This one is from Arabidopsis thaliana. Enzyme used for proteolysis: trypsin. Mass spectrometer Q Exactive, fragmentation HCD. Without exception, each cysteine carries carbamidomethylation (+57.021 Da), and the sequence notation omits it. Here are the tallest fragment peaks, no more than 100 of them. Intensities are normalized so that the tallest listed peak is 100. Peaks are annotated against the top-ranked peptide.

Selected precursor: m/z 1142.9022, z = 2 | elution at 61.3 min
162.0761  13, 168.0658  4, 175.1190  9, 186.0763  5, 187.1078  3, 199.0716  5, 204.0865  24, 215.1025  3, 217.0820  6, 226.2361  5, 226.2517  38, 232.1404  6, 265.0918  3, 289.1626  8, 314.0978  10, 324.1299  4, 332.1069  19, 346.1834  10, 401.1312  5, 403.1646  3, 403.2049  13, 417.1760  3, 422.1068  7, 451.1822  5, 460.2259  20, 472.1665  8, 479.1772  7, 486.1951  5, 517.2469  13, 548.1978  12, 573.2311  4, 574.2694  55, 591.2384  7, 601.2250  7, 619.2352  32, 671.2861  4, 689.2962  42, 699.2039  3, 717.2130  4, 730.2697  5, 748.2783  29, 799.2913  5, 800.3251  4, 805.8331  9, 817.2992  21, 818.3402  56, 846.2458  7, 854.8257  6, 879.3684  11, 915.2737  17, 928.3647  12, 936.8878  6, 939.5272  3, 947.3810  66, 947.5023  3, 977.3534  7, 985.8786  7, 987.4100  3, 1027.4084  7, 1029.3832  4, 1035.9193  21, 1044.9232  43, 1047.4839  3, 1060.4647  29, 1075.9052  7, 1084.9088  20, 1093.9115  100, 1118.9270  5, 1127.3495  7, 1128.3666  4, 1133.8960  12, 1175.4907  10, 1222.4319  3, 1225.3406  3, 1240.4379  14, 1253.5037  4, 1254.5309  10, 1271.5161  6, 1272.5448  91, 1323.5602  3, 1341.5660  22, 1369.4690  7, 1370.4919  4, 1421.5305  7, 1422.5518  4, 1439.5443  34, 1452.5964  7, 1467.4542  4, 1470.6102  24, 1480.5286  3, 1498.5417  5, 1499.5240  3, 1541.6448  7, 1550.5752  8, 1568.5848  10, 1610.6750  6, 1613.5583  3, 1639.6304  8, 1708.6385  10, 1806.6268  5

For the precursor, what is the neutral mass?
With 1.00728 as the proton mass, (m/z − 1.00728) × 2 = 2283.790 Da.

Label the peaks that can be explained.
- 175.12: y1 +R
- 232.14: y2 +G
- 289.16: y3 +G
- 346.18: y4 +G
- 403.20: y5 +G
- 460.23: y6 +G
- 517.25: y7 +G
- 574.27: y8 +G
- 689.30: y9 +D
- 818.34: y10 +E
- 947.38: y11 +E
- 1060.46: y12 +L
- 1175.49: y13 +D
- 1272.54: y14 +P
- 1439.54: y15 +S[Phospho]
- 1568.58: y16 +E
- 1639.63: y17 +A
- 1806.63: y18 +S[Phospho]
- 977.35: y19 2+ +F
- 217.08: b2 +DT
- 332.11: b3 +D
- 479.18: b4 +F
- 717.21: b6 +S[Phospho]A
- 1225.34: b10
- 1467.45: b12 +LE
- 671.29: y9-H2O
- 800.33: y10-H2O
- 1254.53: y14-H2O
- 1341.57: y15-H3PO4
- 1421.53: y15-H2O
- 1470.61: y16-H3PO4
- 1550.58: y16-H2O
- 1541.64: y17-H3PO4
- 1708.64: y18-H3PO4
- 854.83: y18-H3PO4 2+
- 928.36: y19-H3PO4 2+
- 985.88: y20-H3PO4 2+
- 199.07: b2-H2O
- 314.10: b3-H2O
- 548.20: b5-H3PO4
- 619.24: b6-H3PO4
- 699.20: b6-H2O
- 748.28: b7-H3PO4
- 915.27: b8-H3PO4
- 1127.35: b10-H3PO4
- 1240.44: b11-H3PO4
- 1613.56: b14-H3PO4
- 451.18: a4
- 1093.91: precursor-H3PO4 2+
- 1133.90: precursor-H2O 2+

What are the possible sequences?
DTDFS[Phospho]AES[Phospho]PDLEEDGGGGGGGR
Confidence in the match: confident, 99%
Competing matches: nothing close

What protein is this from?
Probable transcription factor At5g28040 (At5g28040, F4K5T4), residues 7 to 28 (other genes whose proteins hold it: 3).